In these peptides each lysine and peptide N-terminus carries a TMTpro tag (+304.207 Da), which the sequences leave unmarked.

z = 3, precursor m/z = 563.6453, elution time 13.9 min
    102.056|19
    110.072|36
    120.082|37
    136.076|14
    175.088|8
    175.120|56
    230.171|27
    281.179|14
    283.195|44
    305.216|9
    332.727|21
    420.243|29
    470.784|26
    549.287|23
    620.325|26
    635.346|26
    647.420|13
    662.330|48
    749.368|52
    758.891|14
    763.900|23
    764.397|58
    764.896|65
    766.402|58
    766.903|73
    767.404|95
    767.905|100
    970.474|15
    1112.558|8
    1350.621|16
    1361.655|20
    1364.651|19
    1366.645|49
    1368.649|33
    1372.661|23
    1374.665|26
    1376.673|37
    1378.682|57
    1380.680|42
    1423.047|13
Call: DEAEFEGKR (confidence 99%)
Chemical formula: C61[13C]14H119N15[15N]4O24
Theoretical neutral mass: 1687.9026 Da
Precursor error: +6.8 ppm
Explained intensity: 25%
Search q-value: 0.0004
Protein match: Queuosine 5'-phosphate N-glycosylase/hydrolase (QNG1, G3X8U3)
Residues whose order the peaks leave open: F5-E6, G7-K8
Marked peaks:
Imm-E 102.056
Imm-F 120.082
y1 175.120
whole tag 305.216
y3^2 332.727
b1 420.243
y5^2 470.784
b2 549.287
b3 620.325
y8^2 635.346
y3-17 647.420
b4 749.368

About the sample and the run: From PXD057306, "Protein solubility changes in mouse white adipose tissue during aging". The sample material stems from Mus musculus. Conditions of this sample: run type: fraction series; material: white adipose tissue; fraction: basic pH reverse phase fraction 12. Protease: trypsin. The peptide ions were fragmented by HCD; the mass spectrometer was Q Exactive HF.